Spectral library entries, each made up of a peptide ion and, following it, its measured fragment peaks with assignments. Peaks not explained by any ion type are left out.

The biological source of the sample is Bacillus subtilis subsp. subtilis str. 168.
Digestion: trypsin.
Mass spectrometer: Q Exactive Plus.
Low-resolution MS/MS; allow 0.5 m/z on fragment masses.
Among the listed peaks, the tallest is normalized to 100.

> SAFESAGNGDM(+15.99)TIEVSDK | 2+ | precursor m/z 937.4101
349.38 13.73 (y(3)),
448.36 30.88 (y(4)),
522.14 11.10 (b(5)),
559.37 22.01 (y(5)-H2O),
577.44 36.69 (y(5)),
690.27 13.38 (y(6)),
785.12 36.18 (y(15)(2+)),
791.69 19.31 (y(7)),
1110.53 33.01 (y(10)),
1224.70 9.56 (y(11)),
1279.58 21.90 (b(13)-H2O),
1280.41 25.54 (b(13)-NH3),
1281.55 100.00 (y(12)),
1297.51 37.92 (b(13)),
1352.70 37.77 (y(13)),
1439.80 12.23 (y(14)),
1440.87 9.72 (y(14) M+1),
1525.65 51.90 (b(15)),
1568.66 25.66 (y(15))
Conf.: 99%

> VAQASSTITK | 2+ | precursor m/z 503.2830
147.06 2.74 (y(1)),
171.06 7.79 (b(2)),
248.19 7.20 (y(2)),
275.23 8.35 (y(5)(2+)),
281.15 5.48 (b(3)-H2O),
299.16 19.80 (b(3)),
342.27 4.92 (a(4)),
409.39 100.00 (y(8)-H2O(2+)),
418.37 74.66 (y(8)(2+)),
453.75 9.70 (y(9)(2+)),
457.20 6.27 (b(5)),
462.38 9.88 (y(4)),
549.40 16.87 (y(5)),
550.36 1.57 (y(5) M+1),
618.41 2.23 (y(6)-H2O),
636.49 54.79 (y(6)),
637.55 6.29 (y(6) M+1),
689.47 4.58 (y(7)-H2O),
707.49 73.54 (y(7)),
708.45 11.15 (y(7) M+1),
740.42 6.60 (b(8)-H2O),
818.59 6.80 (y(8)-NH3),
819.58 2.37 (y(8)-NH3 M+1),
835.53 41.53 (y(8)),
836.54 7.37 (y(8) M+1),
906.60 8.07 (y(9))
Conf.: 99%

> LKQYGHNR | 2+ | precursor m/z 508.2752
175.18 1.42 (y(1)),
224.25 3.07 (b(2)-H2O),
225.28 3.28 (b(2)-NH3),
242.13 15.77 (b(2)),
272.16 4.24 (y(2)-NH3),
289.21 9.52 (y(2)),
352.26 3.52 (b(3)-H2O),
370.33 20.46 (b(3)),
371.21 2.78 (b(3) M+1),
387.98 5.63 (y(6)(2+)),
426.17 10.89 (y(3)),
452.01 29.69 (y(7)(2+)),
483.41 32.18 (y(4)),
484.39 3.91 (y(4) M+1),
533.39 3.15 (b(4)),
534.51 1.40 (b(4) M+1),
590.48 2.67 (b(5)),
646.42 68.12 (y(5)),
647.49 21.96 (y(5) M+1),
727.40 6.89 (b(6)),
728.44 1.77 (b(6) M+1),
757.54 27.54 (y(6)-NH3),
758.58 6.21 (y(6)-NH3 M+1),
774.50 100.00 (y(6)),
775.51 30.79 (y(6) M+1),
841.61 2.08 (b(7)),
842.57 1.31 (b(7) M+1)
Conf.: 99%

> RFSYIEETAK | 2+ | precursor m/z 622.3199
218.10 15.49 (y(2)),
319.32 15.44 (y(3)),
391.38 5.14 (b(3)),
430.22 17.26 (y(4)-H2O),
448.31 17.77 (y(4)),
526.44 17.26 (a(4)),
554.30 18.48 (b(4)),
559.38 4.93 (y(5)-H2O),
577.30 6.45 (y(5)),
639.46 14.21 (a(5)),
667.33 52.59 (b(5)),
668.46 13.26 (b(5) M+1),
768.44 7.12 (a(6)),
779.50 9.98 (b(6)-NH3),
796.49 100.00 (b(6)),
797.49 33.59 (b(6) M+1),
853.33 4.43 (y(7)),
897.50 11.80 (a(7)),
908.55 6.94 (b(7)-NH3),
925.45 83.01 (b(7)),
926.47 27.00 (b(7) M+1),
1008.36 25.59 (b(8)-H2O),
1026.64 32.03 (b(8)),
1027.63 13.59 (b(8) M+1),
1069.53 18.20 (y(9)-H2O or a(9)),
1079.57 13.45 (b(9)-H2O),
1097.55 69.24 (b(9)),
1098.55 32.08 (b(9) M+1)
Conf.: 99%